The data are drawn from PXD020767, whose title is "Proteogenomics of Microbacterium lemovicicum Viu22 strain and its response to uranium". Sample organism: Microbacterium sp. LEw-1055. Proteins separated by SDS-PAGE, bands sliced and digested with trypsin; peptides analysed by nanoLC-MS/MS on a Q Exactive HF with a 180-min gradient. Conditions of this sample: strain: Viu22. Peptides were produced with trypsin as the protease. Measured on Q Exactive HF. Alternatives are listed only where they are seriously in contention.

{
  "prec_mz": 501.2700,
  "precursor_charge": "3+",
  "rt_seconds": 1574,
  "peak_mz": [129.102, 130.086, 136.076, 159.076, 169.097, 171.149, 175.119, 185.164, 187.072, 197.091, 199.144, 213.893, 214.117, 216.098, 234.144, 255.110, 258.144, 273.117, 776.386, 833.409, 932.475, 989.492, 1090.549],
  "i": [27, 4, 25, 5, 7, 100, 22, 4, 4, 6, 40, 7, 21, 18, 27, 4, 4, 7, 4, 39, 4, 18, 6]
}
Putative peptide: VVVNTGVGEAARDSK
Est. probability: 99%
Calculated monoisotopic mass: 1500.7896 Da
Mass error: -1.0 ppm
Backbone bonds with an ion: 7 of 14
Neutral mass: 1500.788 Da
Order taken from the database: V3-N4, E9-D13, S14-K15
Annotation: 234.144: y2 | 776.386: y7 | 833.409: y8 | 932.475: y9 | 989.492: y10 | 1090.549: y11 | 199.144: b2 | 129.102: y1-H2O | 130.086: y1-NH3 | 171.149: a2 | 159.076: internal-TG | 187.072: internal-GE | 214.117: internal-VN | 216.098: internal-NT | 255.110: internal-NTG-H2O | 258.144: internal-TGV | 273.117: internal-NTG